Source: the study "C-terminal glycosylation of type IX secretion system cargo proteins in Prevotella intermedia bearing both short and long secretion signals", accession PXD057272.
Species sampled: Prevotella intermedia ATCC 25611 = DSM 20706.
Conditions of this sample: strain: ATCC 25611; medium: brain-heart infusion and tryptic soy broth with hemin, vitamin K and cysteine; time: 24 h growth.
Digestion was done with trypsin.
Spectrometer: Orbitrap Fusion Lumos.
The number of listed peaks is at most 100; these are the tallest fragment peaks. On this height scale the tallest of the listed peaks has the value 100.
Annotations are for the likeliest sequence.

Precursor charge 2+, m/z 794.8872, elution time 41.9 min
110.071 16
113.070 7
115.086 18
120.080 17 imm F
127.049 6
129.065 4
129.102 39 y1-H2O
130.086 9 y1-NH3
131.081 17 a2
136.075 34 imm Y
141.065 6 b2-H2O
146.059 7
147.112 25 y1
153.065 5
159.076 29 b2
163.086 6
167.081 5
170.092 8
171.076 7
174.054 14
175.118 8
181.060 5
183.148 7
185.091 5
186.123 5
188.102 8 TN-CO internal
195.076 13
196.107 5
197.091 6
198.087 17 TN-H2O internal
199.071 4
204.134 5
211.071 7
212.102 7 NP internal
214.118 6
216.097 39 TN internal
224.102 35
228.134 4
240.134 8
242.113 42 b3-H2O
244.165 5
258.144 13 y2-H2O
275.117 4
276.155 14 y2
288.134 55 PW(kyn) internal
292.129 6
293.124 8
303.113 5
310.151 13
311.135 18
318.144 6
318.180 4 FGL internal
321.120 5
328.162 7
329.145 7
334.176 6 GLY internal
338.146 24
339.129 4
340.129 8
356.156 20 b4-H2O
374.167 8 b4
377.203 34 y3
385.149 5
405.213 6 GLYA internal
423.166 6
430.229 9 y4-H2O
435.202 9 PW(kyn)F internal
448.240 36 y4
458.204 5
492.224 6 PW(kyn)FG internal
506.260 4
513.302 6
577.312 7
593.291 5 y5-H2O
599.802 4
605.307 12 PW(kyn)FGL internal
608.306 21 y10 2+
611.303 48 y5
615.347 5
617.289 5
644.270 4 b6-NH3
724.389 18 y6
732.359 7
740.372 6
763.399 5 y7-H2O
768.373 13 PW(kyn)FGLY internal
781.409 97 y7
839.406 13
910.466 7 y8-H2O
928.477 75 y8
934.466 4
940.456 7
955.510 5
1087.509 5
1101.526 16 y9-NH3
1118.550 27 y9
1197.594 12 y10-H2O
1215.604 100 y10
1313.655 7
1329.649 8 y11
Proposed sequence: GTTNPW(kyn)FGLYATEK
ID confidence: 0.90
PTMs: oxidation to kynurenine on W6
Precursor mass error: +1.8 ppm
Matched intensity: 68%
Bonds covered: 12 of 13
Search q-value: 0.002
Precursor neutral mass: 1587.760 Da
Order not fixed by the main ion series: G1-T2